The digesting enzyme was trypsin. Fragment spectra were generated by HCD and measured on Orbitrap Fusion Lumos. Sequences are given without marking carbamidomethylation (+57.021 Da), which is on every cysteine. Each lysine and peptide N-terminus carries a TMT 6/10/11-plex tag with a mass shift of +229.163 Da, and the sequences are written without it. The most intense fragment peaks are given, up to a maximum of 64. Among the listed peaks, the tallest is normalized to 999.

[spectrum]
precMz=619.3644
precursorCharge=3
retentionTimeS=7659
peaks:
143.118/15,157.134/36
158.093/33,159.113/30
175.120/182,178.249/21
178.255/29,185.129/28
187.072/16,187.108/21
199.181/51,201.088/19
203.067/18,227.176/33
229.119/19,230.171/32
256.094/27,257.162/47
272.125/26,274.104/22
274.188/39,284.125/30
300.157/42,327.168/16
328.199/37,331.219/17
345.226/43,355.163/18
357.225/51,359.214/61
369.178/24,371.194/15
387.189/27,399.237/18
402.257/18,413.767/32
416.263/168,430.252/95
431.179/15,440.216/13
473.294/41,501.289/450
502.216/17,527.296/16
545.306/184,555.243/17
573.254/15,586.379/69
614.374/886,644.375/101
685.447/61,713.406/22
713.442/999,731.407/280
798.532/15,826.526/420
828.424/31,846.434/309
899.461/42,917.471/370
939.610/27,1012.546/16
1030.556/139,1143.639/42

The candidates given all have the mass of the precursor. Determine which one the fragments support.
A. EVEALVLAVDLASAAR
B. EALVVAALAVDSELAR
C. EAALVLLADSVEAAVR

C: EAALVLLADSVEAAVR.

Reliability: very high
Fragment annotation: y1 175.120, y2 274.188, y3 345.226, y4 416.263, y5 545.306, y6 644.375, y7 731.407, y8 846.434, y9 917.471, y10 1030.556, y11 1143.639, b1 359.214, b2 430.252, b3 501.289, b4 614.374, b5 713.442, b6 826.526, b7 939.610, y1-NH3 158.093, y2-NH3 257.162, y3-NH3 328.199, y4-NH3 399.237, y5-H2O 527.296, y8-H2O 828.424, y9-H2O 899.461, y10-H2O 1012.546, a1 331.219, a2 402.257, a3 473.294, a4 586.379, a5 685.447, a6 798.532, int. AL-CO 157.134, int. SV-CO 159.113, int. AL 185.129, int. AD 187.072, int. SV 187.108, int. LL-CO 199.181, int. EA 201.088, int. DS 203.067, int. LL 227.176, int. VE 229.119, int. ADS-H2O 256.094, int. EAA 272.125, int. ADS 274.104, int. LAD 300.157, int. VEAA 371.194, int. LADS 387.189, int. DSVE 431.179, intact tag 230.171